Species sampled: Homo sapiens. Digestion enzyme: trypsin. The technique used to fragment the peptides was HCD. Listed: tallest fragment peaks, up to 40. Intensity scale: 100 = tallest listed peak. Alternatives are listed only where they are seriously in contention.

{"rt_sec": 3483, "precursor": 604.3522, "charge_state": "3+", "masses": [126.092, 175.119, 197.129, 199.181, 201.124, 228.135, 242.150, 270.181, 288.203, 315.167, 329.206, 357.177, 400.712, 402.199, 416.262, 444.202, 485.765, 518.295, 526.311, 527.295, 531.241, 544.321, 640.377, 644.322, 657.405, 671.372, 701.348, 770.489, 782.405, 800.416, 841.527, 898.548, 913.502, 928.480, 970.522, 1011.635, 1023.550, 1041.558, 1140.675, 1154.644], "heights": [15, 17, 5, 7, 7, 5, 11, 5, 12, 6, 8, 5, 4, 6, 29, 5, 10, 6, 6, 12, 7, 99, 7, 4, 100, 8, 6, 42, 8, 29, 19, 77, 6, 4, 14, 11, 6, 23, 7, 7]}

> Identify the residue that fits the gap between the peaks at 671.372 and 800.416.
Taking the difference yields 129.044, in agreement with glutamate (E), residue mass 129.043.

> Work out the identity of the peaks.
ion	m/z
y1+	175.119
y2+	288.203
y3+	416.262
y4+	544.321
y5+	657.405
y5++	329.206
y6+	770.489
y7+	841.527
y8+	898.548
y9+	1011.635
y10+	1140.675
b7+	671.372
b8+	800.416
b8++	400.712
b9+	913.502
b10+	970.522
b10++	485.765
b11+	1041.558
b12+	1154.644
y4-H2O+	526.311
y4-NH3+	527.295
y5-NH3+	640.377
b8-H2O+	782.405
b11-H2O+	1023.550
internal IS	201.124
internal LQ	242.150
internal GKE	315.167
internal SGKE	402.199

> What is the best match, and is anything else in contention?
[+42.0106]-VGISSGKEIGALLQQLR (99%)

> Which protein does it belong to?
CCA tRNA nucleotidyltransferase 1, mitochondrial (TRNT1, Q96Q11), residues 396 to 412.

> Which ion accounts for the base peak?
The annotation at m/z 657.405 is y5+, which stands for the last 5 residues (LQQLR), charge 1+.